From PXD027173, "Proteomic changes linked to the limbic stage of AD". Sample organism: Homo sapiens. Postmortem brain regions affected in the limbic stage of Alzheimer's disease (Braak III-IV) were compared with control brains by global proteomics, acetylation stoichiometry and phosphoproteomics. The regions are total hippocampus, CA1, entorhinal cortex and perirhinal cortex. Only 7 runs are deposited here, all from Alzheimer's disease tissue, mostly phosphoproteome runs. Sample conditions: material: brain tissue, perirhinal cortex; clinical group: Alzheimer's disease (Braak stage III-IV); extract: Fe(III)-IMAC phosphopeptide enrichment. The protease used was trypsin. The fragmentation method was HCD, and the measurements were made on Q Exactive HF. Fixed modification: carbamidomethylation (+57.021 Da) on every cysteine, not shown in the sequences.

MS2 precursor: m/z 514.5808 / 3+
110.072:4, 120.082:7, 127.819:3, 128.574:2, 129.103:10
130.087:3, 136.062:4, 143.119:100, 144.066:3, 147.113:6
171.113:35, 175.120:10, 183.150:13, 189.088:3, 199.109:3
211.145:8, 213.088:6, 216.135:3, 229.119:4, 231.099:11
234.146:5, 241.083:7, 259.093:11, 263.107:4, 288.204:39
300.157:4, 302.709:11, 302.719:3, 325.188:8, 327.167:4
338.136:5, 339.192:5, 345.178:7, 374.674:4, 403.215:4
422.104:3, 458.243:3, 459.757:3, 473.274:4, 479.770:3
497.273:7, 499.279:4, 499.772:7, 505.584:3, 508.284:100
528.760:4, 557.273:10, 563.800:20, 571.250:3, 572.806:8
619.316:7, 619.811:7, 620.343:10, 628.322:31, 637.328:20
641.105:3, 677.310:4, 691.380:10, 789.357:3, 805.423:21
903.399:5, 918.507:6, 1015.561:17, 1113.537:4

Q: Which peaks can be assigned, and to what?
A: 143.119 (a2), 508.284 (y9-H3PO4++), 171.113 (b2), 805.423 (y7-H3PO4), 637.328 (y11-H3PO4++), 1015.561 (y9-H3PO4), 183.150 (int. PL-CO), 231.099 (int. EE-CO), 259.093 (int. EE), 691.380 (y6-H3PO4), 557.273 (y9++), 129.103 (y1-H2O), 620.343 (y5-H3PO4), 572.806 (y10-H3PO4++), 325.188 (int. PLN), 211.145 (int. PL), 345.178 (y3-H3PO4), 241.083 (int. EE-H2O), 120.082 (imm(F)), 147.113 (y1), 918.507 (y8-H3PO4), 903.399 (y7), 229.119 (int. VE), 403.215 (y7-H3PO4++), 473.274 (y4-H3PO4), 1113.537 (y9), 300.157 (b3), 677.310 (y11-H2O++), 459.757 (y8-H3PO4++), 216.135 (y2-H3PO4), 571.250 (y4), 130.087 (y1-NH3), 789.357 (y6)

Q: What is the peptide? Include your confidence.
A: AVEEPLNAFKES[+79.9663]K (prob. 99%)

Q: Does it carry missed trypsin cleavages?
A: 1, after K10.

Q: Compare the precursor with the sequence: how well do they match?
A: The mass error is +2.0 ppm, as the calculated m/z is 514.5798.

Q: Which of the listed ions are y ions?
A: y1, y4, y6, y7 and y9.

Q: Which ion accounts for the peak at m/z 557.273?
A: The peak at m/z 557.273 belongs to y9++, i.e. the last 9 residues (PLNAFKESK), charge 2+.